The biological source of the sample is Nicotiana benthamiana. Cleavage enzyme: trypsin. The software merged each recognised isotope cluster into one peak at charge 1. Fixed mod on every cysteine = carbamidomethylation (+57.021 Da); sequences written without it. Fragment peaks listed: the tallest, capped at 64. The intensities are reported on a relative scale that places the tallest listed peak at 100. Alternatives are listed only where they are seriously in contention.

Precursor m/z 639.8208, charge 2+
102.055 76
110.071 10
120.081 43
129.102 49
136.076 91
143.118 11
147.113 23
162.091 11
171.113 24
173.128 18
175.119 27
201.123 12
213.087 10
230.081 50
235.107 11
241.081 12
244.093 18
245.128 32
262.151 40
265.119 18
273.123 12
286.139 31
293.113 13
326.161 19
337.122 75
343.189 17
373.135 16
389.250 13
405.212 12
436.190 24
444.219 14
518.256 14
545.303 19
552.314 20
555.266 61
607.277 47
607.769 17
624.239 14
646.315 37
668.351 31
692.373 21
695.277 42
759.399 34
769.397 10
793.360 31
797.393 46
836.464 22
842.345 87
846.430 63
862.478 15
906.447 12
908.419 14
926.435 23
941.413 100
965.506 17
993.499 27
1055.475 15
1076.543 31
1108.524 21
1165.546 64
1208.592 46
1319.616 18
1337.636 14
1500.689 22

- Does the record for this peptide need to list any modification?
  Negative.

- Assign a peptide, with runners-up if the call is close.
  {"IGDFSIQDEVR": "firm"}

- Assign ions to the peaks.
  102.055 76 imm. E
110.071 10 ?
120.081 43 imm. F
129.102 49 ?
136.076 91 ?
143.118 11 a2
147.113 23 ?
162.091 11 ?
171.113 24 b2
173.128 18 ?
175.119 27 y1
201.123 12 ?
213.087 10 ?
230.081 50 ?
235.107 11 ?
241.081 12 ?
244.093 18 ?
245.128 32 ?
262.151 40 ?
265.119 18 ?
273.123 12 ?
286.139 31 b3
293.113 13 ?
326.161 19 ?
337.122 75 ?
343.189 17 ?
373.135 16 int(QDE)
389.250 13 ?
405.212 12 ?
436.190 24 ?
444.219 14 ?
518.256 14 y4
545.303 19 ?
552.314 20 ?
555.266 61 ?
607.277 47 ?
607.769 17 ?
624.239 14 ?
646.315 37 y5
668.351 31 ?
692.373 21 ?
695.277 42 ?
759.399 34 y6
769.397 10 ?
793.360 31 ?
797.393 46 ?
836.464 22 ?
842.345 87 ?
846.430 63 y7
862.478 15 ?
906.447 12 ?
908.419 14 ?
926.435 23 ?
941.413 100 ?
965.506 17 ?
993.499 27 y8
1055.475 15 ?
1076.543 31 ?
1108.524 21 y9
1165.546 64 y10
1208.592 46 ?
1319.616 18 ?
1337.636 14 ?
1500.689 22 ?